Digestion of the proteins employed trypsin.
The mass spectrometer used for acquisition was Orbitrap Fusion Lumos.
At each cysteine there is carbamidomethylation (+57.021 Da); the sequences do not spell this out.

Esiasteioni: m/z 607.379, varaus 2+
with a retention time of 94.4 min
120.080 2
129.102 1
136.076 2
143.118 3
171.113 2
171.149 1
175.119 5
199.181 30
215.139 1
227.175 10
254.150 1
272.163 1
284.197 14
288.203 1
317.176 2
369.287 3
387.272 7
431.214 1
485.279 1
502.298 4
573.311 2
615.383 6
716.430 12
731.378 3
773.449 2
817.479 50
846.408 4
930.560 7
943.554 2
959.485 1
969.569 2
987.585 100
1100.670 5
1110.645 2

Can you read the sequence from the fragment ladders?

The neutral mass calculated from the precursor m/z 607.379 and charge 2+ is 1212.743 Da.

y ladder, read from the C-terminal end, beginning with water plus a proton (19.018):
y1 175.119: +156.101 = R
y2 288.203: +113.084 = L/I
y3 387.272: +99.069 = V
y4 502.298: +115.026 = D
y5 615.383: +113.085 = L/I
y6 716.430: +101.047 = T
y7 817.479: +101.049 = T
y8 930.560: +113.081 = L/I
y9 987.585: +57.025 = G
y10 1100.670: +113.085 = L/I
From: last y ion; to: whole peptide (MH+); difference: 113.08 = L/I

b ions: N-terminus first, starting mass one proton (1.007):
b2 227.175: +226.168 = tentatively L/I + L/I
b3 284.197: +57.022 = G

We match the spectrum to LIGITTLDVIR, calculated mass 1212.744 Da. Telling L from I takes more than these masses.

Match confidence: 99%
Ions assigned:
- 143.12: internal IG-CO
- 171.11: internal IG
- 175.12: y1
- 199.18: a2
- 215.14: internal IT
- 227.18: b2
- 254.15: internal GIT-H2O
- 272.16: internal GIT
- 284.20: b3
- 288.20: y2
- 387.27: y3
- 431.21: internal TTLD
- 502.30: y4
- 615.38: y5
- 716.43: y6
- 817.48: y7
- 930.56: y8
- 969.57: y9-H2O
- 987.59: y9
- 1100.67: y10